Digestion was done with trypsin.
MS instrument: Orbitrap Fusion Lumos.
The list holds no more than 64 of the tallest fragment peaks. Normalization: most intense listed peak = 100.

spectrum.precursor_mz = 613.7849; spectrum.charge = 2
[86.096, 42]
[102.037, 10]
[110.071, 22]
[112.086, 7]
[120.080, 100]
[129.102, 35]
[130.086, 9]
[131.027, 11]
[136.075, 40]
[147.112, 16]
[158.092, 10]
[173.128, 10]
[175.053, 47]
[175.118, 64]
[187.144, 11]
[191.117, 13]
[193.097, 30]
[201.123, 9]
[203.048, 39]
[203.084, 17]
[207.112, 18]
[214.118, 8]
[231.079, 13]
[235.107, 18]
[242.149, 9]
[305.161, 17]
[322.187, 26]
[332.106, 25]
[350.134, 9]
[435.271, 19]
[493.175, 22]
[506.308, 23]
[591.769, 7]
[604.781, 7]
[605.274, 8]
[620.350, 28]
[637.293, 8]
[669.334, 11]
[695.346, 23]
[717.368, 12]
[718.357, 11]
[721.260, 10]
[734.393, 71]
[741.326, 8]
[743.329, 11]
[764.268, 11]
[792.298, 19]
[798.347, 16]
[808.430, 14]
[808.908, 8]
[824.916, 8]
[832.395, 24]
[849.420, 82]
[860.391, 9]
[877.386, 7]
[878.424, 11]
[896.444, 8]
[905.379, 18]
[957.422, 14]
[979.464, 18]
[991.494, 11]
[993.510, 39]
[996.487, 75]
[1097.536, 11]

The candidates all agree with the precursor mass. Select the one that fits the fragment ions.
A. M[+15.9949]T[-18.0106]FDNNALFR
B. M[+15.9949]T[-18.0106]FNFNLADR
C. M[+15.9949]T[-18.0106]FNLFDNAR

A = M[+15.9949]T[-18.0106]FDNNALFR.

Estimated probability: 90%
Assigned peaks: 120.080 [immonium F]; 849.420 [y7+]; 996.487 [y8+]; 734.393 [y6+]; 175.118 [y1+]; 86.096 [immonium L/I]; 620.350 [y5+]; 322.187 [y2+]; 832.395 [y7-NH3+]; 506.308 [y4+]; 493.175 [b4+]; 435.271 [y3+]; 792.298 [b7+]; 905.379 [b8+]; 979.464 [y8-NH3+]; 203.084 [a2+]; 305.161 [y2-NH3+]; 231.079 [b2+]; 717.368 [y6-NH3+]; 721.260 [b6+]; 158.092 [y1-NH3+]; 605.274 [p-NH3++]; 877.386 [a8+]; 112.086 [immonium R-NH3]; 604.781 [p-H2O++]